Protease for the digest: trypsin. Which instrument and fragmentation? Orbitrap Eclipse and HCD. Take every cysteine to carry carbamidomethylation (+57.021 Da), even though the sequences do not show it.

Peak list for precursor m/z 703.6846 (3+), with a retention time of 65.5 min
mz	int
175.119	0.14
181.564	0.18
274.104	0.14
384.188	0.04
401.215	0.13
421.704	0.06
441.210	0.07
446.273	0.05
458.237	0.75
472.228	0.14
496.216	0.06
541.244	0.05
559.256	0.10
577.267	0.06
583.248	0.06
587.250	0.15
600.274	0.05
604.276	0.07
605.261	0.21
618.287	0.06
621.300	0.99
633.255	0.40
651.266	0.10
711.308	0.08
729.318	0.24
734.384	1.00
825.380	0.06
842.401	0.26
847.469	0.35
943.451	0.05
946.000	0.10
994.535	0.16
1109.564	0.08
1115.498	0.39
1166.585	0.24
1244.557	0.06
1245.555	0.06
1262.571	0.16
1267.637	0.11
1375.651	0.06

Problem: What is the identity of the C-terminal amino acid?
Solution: Arginine, symbol R.

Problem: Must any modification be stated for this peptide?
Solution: No modifications to list.

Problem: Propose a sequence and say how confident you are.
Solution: NPQSSSQLTGDFIIYGPER, 0.95

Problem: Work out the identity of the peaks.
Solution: y1 at 175.119; y3 at 401.215; y4 at 458.237; y5 at 621.300; y6 at 734.384; y7 at 847.469; y8 at 994.535; y9 at 1109.564; y10 at 1166.585; y11 at 1267.637; b7 at 729.318; b8 at 842.401; b9 at 943.451; b11 at 1115.498; b12 at 1262.571; b13 at 1375.651; y3-NH3 at 384.188; y4-NH3 at 441.210; y5-NH3 at 604.276; b5-H2O at 496.216; b6-H2O at 583.248; b7-H2O at 711.308; b8-NH3 at 825.380; b12-H2O at 1244.557; TGD internal at 274.104; b12-H2O isotope at 1245.555